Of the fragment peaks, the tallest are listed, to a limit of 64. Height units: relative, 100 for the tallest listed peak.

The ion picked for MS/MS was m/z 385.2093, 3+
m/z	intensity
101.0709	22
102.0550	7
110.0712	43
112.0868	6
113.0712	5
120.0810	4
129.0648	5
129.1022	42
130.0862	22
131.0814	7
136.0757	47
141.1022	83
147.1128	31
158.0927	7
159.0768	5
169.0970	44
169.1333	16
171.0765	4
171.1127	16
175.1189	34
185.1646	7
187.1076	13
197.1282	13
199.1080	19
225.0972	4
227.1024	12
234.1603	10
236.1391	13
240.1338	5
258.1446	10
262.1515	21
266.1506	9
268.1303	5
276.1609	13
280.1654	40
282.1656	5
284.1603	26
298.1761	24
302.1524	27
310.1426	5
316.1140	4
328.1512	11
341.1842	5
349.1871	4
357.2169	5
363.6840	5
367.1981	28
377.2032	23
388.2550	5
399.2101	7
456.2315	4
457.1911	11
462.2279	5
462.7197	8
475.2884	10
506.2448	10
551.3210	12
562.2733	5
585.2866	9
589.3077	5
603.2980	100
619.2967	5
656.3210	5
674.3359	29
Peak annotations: 101.0709 immonium Q, 110.0712 immonium H, 112.0868 immonium R-NH3, 158.0927 y1-NH3, 175.1189 y1, 185.1646 a2, 363.6840 y6²⁺, 462.2279 y8-H2O²⁺, 462.7197 y8-NH3²⁺, 589.3077 y5
Putative IDs:
* IVQSHQQTGR: 65%
Precursor neutral mass: 1152.606 Da

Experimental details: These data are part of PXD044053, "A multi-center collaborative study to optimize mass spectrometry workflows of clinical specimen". Origin (species): Homo sapiens. Proteins were subjected to digestion with trypsin. Fragmentation | HCD.